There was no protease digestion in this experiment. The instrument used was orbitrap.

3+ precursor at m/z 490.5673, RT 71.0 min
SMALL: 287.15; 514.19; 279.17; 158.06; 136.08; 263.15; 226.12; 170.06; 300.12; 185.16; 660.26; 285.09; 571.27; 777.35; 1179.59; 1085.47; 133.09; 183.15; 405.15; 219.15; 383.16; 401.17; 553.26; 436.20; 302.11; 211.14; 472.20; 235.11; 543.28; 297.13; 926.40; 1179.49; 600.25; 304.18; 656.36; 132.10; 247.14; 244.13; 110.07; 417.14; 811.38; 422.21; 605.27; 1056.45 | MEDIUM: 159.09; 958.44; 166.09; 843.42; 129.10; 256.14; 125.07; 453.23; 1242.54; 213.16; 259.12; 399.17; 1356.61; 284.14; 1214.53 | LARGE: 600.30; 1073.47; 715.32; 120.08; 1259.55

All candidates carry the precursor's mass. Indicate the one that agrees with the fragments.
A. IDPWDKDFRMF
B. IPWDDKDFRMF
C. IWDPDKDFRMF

Candidate B.

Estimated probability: 99%
Annotation: 600.30 [y4], 1073.47 [y8], 715.32 [y5], 120.08 [immonium F], 1259.55 [y9], 159.09 [immonium W], 958.44 [y7], 166.09 [y1], 843.42 [y6], 256.14 [int. PW-CO], 453.23 [y3], 399.17 [int. PWD], 1356.61 [y10], 284.14 [int. PW], 514.19 [int. PWDD], 183.15 [a2], 436.20 [y3-NH3], 302.11 [int. WD], 211.14 [b2], 297.13 [y2], 304.18 [int. FR], 244.13 [int. DK], 417.14 [int. WDD], 422.21 [y6²⁺], 1056.45 [y8-NH3]